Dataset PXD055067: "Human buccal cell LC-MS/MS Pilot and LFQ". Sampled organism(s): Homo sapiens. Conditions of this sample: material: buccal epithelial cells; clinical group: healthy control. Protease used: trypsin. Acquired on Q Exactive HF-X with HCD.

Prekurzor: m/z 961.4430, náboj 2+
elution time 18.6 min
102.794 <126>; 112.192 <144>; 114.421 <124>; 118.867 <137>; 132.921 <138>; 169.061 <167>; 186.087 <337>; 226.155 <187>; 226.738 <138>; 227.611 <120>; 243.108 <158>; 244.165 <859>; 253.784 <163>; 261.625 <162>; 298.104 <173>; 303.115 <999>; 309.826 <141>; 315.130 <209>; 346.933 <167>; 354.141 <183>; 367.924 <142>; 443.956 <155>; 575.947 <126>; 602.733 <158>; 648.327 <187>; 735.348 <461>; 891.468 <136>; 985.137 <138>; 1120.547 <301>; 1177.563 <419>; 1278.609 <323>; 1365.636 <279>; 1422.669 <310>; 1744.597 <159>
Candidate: GQGEQGSTGGTNISSTSEPK
Estimated confidence: confident
Not ruled out: -
Formula: C75H124N24O35; Mass error: +2.8 ppm; Cleavages seen: 10 of 19; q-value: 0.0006; Protein: Extracellular matrix protein 1 (ECM1, Q16610); Observed mass: 1920.871 Da; Residues the ladder does not order: G1-Q2, E4-Q5, G10-I13, S15-E18, P19-K20
Assignments: [(169.061, "b2-NH3"), (186.087, "b2"), (226.155, "y2-H2O"), (243.108, "b3"), (244.165, "y2"), (315.130, "int QGE"), (354.141, "b4-H2O"), (648.327, "y6"), (735.348, "y7"), (1120.547, "y11"), (1177.563, "y12"), (1278.609, "y13"), (1365.636, "y14"), (1422.669, "y15")]